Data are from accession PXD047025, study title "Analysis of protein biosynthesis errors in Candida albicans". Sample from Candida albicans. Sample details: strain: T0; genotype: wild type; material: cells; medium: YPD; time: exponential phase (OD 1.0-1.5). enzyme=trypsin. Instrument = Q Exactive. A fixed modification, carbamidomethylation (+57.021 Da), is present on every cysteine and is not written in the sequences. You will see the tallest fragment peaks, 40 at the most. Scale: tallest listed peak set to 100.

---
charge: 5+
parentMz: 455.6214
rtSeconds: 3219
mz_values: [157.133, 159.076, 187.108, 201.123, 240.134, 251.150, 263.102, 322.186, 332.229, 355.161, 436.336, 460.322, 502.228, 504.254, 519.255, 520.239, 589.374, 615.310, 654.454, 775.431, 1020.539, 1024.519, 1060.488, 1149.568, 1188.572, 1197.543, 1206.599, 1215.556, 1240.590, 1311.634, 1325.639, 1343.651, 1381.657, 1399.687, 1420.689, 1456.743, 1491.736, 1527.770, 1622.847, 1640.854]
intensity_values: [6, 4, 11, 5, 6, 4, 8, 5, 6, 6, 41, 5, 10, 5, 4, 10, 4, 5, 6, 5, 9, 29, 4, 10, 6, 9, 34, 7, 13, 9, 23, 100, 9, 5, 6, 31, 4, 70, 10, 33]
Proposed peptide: DVSTFLNWASEPEHDDRKK - uncertain
Precursor neutral mass: 2273.071 Da
Peaks accounted for: 1024.519 is y8 | 1240.590 is y10 | 1311.634 is y11 | 322.186 is y5-H2O(2+) | 504.254 is y8-NH3(2+) | 187.108 is a2